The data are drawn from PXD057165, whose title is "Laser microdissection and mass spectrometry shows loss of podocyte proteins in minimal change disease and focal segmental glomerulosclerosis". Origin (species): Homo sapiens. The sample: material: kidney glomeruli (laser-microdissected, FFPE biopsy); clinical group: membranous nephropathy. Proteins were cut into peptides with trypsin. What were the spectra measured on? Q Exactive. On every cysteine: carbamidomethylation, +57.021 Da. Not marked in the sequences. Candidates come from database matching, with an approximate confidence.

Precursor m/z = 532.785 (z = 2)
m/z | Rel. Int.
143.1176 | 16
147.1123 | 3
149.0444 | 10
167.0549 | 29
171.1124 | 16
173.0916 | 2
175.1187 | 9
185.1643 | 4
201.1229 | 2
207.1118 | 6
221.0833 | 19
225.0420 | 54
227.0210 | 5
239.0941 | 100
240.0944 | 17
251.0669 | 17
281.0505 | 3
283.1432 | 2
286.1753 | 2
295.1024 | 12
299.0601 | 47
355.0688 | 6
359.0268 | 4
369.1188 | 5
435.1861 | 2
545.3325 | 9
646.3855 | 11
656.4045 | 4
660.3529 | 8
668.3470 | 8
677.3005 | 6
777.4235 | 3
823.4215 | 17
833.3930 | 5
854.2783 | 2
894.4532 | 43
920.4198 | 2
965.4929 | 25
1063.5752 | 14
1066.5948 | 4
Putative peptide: VAAYDK[Formyl]LEK (favoured, 80%); else VAAYDKLEK[Formyl] (outside chance, 10%)
The peaks do not settle the modification site.
Organism: Homo sapiens | Measured neutral mass: 1063.555 Da
Explained peaks (top candidate): 894.4532 y7, 965.4929 y8, 823.4215 y6, 143.1176 a2, 171.1124 b2, 545.3325 y4, 660.3529 y5, 147.1123 y1, 435.1861 internal YDK[Formyl]